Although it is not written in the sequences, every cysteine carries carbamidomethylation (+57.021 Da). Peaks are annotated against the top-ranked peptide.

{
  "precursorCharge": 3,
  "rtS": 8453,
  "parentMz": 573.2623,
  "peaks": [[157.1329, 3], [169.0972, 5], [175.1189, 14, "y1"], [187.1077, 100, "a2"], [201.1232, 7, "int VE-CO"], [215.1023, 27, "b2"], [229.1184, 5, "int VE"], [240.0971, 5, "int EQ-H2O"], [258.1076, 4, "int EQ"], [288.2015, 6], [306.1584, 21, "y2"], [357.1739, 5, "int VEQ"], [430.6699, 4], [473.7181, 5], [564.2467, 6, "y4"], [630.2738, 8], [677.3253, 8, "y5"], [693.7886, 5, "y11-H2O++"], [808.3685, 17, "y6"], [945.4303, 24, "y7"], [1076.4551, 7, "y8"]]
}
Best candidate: DVVEQAMHMLEEMR 99%
PTMs: none | Elemental formula: C70H116N20O24S3 | Monoisotopic mass: 1716.7633 Da | Mass error: +1.0 ppm | From protein: Branched-chain amino acid ABC transporter, ATP-binding protein (SPO1018, Q5LUN5) | Location: 124-137 | Order not fixed by the main ion series: D1-V2, V3-A6

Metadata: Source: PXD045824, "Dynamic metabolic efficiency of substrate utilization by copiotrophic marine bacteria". The study covers Alteromonas macleodii and Ruegeria pomeroyi DSS-3. Conditions of this sample: strain: DSS-3; material: cells; medium: acetate. Digestion protease: trypsin. Instrument of acquisition: Orbitrap Fusion.